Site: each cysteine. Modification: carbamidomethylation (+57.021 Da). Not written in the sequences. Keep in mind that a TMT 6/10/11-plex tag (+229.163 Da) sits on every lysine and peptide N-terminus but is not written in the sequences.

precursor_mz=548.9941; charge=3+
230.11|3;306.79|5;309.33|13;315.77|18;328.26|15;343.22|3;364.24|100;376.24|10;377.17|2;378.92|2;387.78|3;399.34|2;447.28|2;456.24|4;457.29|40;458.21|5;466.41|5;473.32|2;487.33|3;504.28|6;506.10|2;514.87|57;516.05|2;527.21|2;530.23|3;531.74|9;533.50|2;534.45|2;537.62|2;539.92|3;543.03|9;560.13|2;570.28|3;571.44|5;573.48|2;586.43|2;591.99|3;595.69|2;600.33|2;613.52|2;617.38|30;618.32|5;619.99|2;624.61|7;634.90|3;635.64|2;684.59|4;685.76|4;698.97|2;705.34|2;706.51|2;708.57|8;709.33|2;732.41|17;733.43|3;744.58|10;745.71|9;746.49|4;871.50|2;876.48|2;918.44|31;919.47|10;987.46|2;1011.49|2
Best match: LLRDADDLQK
Probability: 99%
Modified residues: only the fixed ones
Calculated monoisotopic mass: 1643.9612 Da
Matched intensity: 67%
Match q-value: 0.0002
Taxon: Homo sapiens
Matched peaks: y1 (376.24), y2 (504.28), y3 (617.38), y3^2 (309.33), y4 (732.41), y6 (918.44), b1 (343.22), b2 (456.24), b3^2 (306.79), b4^2 (364.24), b6^2 (457.29), b7^2 (514.87), b8^2 (571.44), p-H2O^3 (543.03), y1 isotope (377.17), y3 isotope (618.32), y4 isotope (733.43), y6 isotope (919.47)

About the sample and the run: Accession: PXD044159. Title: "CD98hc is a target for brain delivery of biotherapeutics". Source organism: Homo sapiens. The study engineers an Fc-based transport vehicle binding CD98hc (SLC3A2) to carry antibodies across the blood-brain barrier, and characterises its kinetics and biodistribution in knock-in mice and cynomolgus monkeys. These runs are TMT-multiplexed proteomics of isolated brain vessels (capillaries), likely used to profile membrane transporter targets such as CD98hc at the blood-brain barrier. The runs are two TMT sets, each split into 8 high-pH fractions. enzyme=trypsin. The instrument in this experiment was Orbitrap Fusion; ions were fragmented by CID. Low-resolution MS/MS; allow 0.5 m/z on fragment masses.